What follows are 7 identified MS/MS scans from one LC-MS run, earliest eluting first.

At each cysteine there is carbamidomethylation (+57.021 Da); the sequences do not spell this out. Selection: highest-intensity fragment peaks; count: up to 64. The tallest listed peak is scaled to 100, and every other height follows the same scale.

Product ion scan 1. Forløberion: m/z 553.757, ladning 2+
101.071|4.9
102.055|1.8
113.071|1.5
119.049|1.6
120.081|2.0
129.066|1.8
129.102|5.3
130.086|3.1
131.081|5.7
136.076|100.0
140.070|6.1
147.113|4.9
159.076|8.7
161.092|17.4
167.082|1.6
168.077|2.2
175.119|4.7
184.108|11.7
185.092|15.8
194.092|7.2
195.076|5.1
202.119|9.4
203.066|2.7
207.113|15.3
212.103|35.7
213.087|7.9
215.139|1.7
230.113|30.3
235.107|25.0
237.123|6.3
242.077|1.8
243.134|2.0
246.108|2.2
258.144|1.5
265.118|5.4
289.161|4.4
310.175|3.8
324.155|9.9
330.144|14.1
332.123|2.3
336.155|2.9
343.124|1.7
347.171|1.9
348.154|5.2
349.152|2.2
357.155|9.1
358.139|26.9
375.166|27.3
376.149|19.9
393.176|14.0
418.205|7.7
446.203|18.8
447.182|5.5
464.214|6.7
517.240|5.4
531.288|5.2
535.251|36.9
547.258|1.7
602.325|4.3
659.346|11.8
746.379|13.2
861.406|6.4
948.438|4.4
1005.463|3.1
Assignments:
  175.119 y1+
  289.161 y2+
  418.205 y3+
  531.288 y4+
  602.325 y5+
  659.346 y6+
  746.379 y7+
  861.406 y8+
  948.438 y9+
  1005.463 y10+
  159.076 b2+
  246.108 b3+
  343.124 b4-H2O+
  131.081 a2+
  102.055 immonium E
Best candidate: TGSDSGAIENR
How sure: fairly confident, 90%
Modified residues: none
Chemical formula: C42H71N15O20
Share of listed intensity explained: 13%
Bond coverage: 10 of 10
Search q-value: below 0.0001

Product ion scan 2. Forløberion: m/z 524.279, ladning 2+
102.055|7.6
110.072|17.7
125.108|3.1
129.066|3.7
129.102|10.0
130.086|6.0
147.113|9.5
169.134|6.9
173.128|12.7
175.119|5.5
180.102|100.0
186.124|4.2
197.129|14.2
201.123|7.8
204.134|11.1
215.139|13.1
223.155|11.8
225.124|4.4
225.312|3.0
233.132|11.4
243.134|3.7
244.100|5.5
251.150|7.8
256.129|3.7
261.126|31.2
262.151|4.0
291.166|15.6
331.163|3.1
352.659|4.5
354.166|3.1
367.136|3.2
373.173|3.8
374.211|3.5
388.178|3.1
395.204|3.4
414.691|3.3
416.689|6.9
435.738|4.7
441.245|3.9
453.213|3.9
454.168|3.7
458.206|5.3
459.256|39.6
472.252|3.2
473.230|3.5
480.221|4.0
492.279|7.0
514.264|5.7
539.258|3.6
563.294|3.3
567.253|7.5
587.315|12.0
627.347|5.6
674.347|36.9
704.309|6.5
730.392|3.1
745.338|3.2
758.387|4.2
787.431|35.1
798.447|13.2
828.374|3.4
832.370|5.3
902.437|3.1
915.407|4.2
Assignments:
  147.113 y1+
  204.134 y2+
  291.166 y3+
  459.256 y5+
  587.315 y7+
  674.347 y8+
  787.431 y9+
  261.126 b2+
  374.211 b3+
  129.102 y1-H2O+
  130.086 y1-NH3+
  186.124 y2-H2O+
  441.245 y5-H2O+
  197.129 b2-CH4SO+
  233.132 a2+
  492.279 precursor-CH4SO++
  256.129 internal PAS
Best candidate: IM(ox)ISGAPASGK
How sure: confident, 99%
Modified residues: oxidation on M2
Chemical formula: C44H78N12O15S
Share of listed intensity explained: 42%
Bond coverage: 7 of 10
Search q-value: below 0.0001

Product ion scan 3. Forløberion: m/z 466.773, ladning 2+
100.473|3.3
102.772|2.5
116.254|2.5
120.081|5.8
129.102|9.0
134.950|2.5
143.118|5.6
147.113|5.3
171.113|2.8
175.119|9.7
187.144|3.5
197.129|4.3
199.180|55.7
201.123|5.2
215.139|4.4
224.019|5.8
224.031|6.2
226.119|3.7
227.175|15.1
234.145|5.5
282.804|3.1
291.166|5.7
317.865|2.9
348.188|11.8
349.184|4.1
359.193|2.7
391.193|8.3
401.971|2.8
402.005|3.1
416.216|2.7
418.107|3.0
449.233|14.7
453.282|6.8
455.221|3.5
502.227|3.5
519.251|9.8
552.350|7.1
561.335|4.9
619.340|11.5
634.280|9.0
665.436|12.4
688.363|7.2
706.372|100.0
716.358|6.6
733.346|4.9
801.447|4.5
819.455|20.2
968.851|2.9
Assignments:
  147.113 y1+
  234.145 y2+
  291.166 y3+
  348.188 y4+
  449.233 y5+
  619.340 y7+
  706.372 y8+
  819.455 y9+
  227.175 b2+
  129.102 y1-H2O+
  688.363 y8-H2O+
  801.447 y9-H2O+
  199.180 a2+
  143.118 internal GL-CO
  171.113 internal GL
  187.144 internal LT-CO
  197.129 internal LT-H2O
  201.123 internal LS
  215.139 internal LT
  359.193 internal SGLT
Best candidate: ILSGLTGGSK
How sure: confident, 99%
Modified residues: none
Chemical formula: C40H73N11O14
Share of listed intensity explained: 67%
Bond coverage: 8 of 9
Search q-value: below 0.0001
Probably co-isolated: KPQVVLVDQSER (3+, m/z 466.59): y1+ 175.119, y3+ 391.193, b4+ 453.282, y4+ 519.251, b5+ 552.350, y5+ 634.280, b6+ 665.436, y6+ 733.346

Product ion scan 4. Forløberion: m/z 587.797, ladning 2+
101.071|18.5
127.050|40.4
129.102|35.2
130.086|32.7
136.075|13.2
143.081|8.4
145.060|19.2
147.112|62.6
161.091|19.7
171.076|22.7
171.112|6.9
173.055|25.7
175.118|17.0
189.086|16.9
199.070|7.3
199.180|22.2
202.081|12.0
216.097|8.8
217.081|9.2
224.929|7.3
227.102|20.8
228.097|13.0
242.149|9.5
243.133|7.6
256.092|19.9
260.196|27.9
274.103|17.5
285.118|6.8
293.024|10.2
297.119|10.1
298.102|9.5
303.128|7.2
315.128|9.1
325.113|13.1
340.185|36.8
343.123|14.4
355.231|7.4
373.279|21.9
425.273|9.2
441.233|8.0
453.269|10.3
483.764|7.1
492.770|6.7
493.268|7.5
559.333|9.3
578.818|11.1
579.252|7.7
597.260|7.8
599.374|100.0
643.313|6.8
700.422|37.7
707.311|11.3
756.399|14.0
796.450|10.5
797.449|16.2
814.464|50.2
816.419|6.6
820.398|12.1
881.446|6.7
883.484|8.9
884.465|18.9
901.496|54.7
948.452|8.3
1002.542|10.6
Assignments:
  147.112 y1+
  260.196 y2+
  373.279 y3+
  599.374 y5+
  700.422 y6+
  814.464 y7+
  901.496 y8+
  1002.542 y9+
  173.055 b2+
  274.103 b3+
  129.102 y1-H2O+
  130.086 y1-NH3+
  796.450 y7-H2O+
  883.484 y8-H2O+
  884.465 y8-NH3+
  492.770 y9-H2O++
  256.092 b3-H2O+
  343.123 b4-H2O+
  145.060 a2+
  161.091 internal TS-CO
  171.076 internal TS-H2O
  189.086 internal TS
  199.070 internal DT-H2O
  202.081 internal SN
  216.097 internal NT
  217.081 internal DT
  227.102 internal PE
  243.133 internal EL
  285.118 internal TSN-H2O
  303.128 internal TSN
  340.185 internal PEL
  441.233 internal TPEL
  453.269 internal PELL
  493.268 y9-H2O++ iso1
Best candidate: GDTSNTPELLK
How sure: fairly confident, 90%
Modified residues: none
Chemical formula: C49H83N13O20
Share of listed intensity explained: 69%
Bond coverage: 8 of 10
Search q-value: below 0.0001

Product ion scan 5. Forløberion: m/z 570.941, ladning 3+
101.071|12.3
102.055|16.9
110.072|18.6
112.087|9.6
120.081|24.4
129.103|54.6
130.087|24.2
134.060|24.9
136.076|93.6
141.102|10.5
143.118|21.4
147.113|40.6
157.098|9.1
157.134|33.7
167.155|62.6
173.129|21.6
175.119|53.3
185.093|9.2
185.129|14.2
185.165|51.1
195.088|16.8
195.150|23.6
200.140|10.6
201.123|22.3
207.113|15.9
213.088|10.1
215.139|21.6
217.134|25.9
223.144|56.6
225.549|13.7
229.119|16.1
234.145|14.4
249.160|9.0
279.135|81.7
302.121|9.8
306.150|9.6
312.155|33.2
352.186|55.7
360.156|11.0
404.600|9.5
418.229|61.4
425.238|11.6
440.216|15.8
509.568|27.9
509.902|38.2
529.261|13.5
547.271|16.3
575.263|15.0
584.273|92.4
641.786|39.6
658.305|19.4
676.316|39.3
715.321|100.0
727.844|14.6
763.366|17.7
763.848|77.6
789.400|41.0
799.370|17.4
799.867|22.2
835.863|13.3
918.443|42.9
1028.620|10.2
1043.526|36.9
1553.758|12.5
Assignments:
  175.119 y1+
  584.273 y9++
  641.786 y10++
  715.321 y11++
  763.848 y12++
  509.568 y12+++
  799.370 y13++
  185.129 b2+
  575.263 y9-H2O++
  157.134 a2+
  360.156 internal PFD
  101.071 immonium Q
  102.055 immonium E
  112.087 immonium R-NH3
  120.081 immonium F
  136.076 immonium Y
  509.902 y12+++ iso1
  799.867 y13++ iso1
Best candidate: IAPFDERYEQEASR
How sure: fairly confident, 90%
Modified residues: none
Chemical formula: C74H111N21O26
Share of listed intensity explained: 37%
Bond coverage: 6 of 13
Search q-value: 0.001

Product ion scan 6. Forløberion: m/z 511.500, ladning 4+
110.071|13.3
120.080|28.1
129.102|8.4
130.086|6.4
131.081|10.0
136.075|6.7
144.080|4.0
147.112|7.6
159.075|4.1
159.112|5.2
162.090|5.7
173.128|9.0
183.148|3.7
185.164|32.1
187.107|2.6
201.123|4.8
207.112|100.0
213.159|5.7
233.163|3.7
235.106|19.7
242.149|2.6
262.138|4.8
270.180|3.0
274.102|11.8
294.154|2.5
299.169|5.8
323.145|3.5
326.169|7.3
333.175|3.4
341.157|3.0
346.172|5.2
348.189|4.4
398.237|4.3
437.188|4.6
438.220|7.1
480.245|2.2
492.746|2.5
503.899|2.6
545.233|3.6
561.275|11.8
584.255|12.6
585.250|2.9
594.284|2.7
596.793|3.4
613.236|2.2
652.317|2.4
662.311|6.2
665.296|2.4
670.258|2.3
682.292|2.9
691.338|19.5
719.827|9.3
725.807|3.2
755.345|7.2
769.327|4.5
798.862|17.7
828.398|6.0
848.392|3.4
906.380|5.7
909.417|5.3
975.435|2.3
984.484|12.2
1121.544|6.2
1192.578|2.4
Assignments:
  147.112 y1+
  262.138 y2+
  333.175 y3+
  480.245 y4+
  594.284 y5+
  691.338 y6+
  346.172 y6++
  828.398 y7+
  984.484 y9+
  492.746 y9++
  1121.544 y10+
  561.275 y10++
  1192.578 y11+
  596.793 y11++
  662.311 y12++
  719.827 y13++
  755.345 y14++
  503.899 y14+++
  798.862 y15++
  848.392 y16++
  235.106 b2+
  348.189 b3+
  129.102 y1-H2O+
  130.086 y1-NH3+
  207.112 a2+
  131.081 internal SA-CO
  159.075 internal SA
  159.112 internal VS-CO
  185.164 internal LV-CO
  187.107 internal VS
  213.159 internal LV
  274.102 internal SAD
  294.154 internal HGV
  545.233 internal PNFAD
  110.071 immonium H
  120.080 immonium F
Best candidate: SFLVSADMAHGVHPNFADK
How sure: confident, 99%
Modified residues: none
Chemical formula: C91H135N25O27S
Share of listed intensity explained: 76%
Bond coverage: 16 of 18
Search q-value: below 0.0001

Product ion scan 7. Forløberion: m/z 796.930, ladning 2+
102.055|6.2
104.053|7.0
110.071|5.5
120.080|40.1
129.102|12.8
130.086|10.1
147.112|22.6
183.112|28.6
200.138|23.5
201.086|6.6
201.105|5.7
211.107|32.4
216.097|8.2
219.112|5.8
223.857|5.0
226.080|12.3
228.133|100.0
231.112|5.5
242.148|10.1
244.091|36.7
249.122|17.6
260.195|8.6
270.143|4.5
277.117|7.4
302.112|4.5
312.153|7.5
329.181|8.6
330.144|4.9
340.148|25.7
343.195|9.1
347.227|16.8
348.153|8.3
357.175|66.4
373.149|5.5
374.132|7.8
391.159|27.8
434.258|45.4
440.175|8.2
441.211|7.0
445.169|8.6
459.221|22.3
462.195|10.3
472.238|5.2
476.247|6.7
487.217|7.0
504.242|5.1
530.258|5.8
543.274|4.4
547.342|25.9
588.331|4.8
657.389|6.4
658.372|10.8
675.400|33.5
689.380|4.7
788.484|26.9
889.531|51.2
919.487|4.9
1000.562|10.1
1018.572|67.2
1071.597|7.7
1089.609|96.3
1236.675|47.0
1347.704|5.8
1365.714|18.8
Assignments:
  147.112 y1+
  260.195 y2+
  347.227 y3+
  434.258 y4+
  547.342 y5+
  675.400 y6+
  788.484 y7+
  889.531 y8+
  1018.572 y9+
  1089.609 y10+
  1236.675 y11+
  1365.714 y12+
  228.133 b2+
  357.175 b3+
  504.242 b4+
  129.102 y1-H2O+
  130.086 y1-NH3+
  657.389 y6-H2O+
  658.372 y6-NH3+
  1000.562 y9-H2O+
  1071.597 y10-H2O+
  1347.704 y12-H2O+
  211.107 b2-NH3+
  340.148 b3-NH3+
  487.217 b4-NH3+
  200.138 a2+
  329.181 a3+
  476.247 a4+
  201.086 internal AE
  216.097 internal NE-CO
  219.112 internal FA
  226.080 internal NE-H2O
  242.148 internal IQ
  244.091 internal NE
  249.122 internal EF-CO
  277.117 internal EF
  330.144 internal EFA-H2O
  343.195 internal TIQ
  348.153 internal EFA
  373.149 internal NEF-H2O
  391.159 internal NEF
  462.195 internal NEFA
  472.238 internal ETIQ
  102.055 immonium E
  120.080 immonium F
Best candidate: LNEFAETIQISSLK
How sure: confident, 99%
Modified residues: none
Chemical formula: C71H117N17O24
Share of listed intensity explained: 87%
Bond coverage: 12 of 13
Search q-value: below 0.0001

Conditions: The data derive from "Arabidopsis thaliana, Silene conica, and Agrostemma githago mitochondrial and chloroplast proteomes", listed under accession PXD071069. Protease used: trypsin. Setup: Q Exactive HF, HCD.